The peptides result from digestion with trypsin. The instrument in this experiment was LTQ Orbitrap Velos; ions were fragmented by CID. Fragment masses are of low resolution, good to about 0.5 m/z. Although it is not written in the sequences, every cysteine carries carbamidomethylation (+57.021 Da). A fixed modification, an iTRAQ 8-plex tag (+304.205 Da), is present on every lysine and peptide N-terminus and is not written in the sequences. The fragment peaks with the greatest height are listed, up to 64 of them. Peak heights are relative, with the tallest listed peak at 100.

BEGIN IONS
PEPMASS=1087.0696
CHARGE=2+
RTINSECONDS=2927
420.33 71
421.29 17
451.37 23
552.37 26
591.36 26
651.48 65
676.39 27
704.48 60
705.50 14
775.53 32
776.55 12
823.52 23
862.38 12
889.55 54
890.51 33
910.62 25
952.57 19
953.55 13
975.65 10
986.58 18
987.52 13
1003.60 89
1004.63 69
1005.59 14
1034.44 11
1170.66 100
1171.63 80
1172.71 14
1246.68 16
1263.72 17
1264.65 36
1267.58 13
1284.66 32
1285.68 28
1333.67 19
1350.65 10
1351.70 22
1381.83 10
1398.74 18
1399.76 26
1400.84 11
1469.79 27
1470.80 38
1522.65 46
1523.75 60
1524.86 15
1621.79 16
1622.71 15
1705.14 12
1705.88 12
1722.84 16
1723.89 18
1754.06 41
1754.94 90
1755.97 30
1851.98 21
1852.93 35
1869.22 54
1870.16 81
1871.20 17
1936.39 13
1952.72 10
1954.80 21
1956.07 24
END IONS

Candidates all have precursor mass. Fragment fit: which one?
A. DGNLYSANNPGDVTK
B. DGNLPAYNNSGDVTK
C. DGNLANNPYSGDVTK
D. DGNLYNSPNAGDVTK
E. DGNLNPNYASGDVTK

Option: C; peptide: DGNLANNPYSGDVTK.

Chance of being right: 99%
Interpreted peaks: b1 (420.33), b1 iso1 (421.29), y1 (451.37), y2 (552.37), b3 (591.36), y3 (651.48), a4 (676.39), b4 (704.48), b4 iso1 (705.50), b5 (775.53), b5 iso1 (776.55), y5 (823.52), b6 (889.55), b6 iso1 (890.51), y6 (910.62), b7-NH3 (986.58), b7-NH3 iso1 (987.52), b7 (1003.60), b7 iso1 (1004.63), y8 (1170.66), y8 iso1 (1171.63), b9-NH3 (1246.68), b9 (1263.72), y9 (1284.66), y9 iso1 (1285.68), b10-NH3 (1333.67), b10 (1350.65), y10-NH3 (1381.83), y10 (1398.74), y11 (1469.79), b12 (1522.65), b13 (1621.79), b13 iso1 (1622.71), b14-NH3 (1705.88), b14 (1722.84), b14 iso1 (1723.89), y14 (1754.06)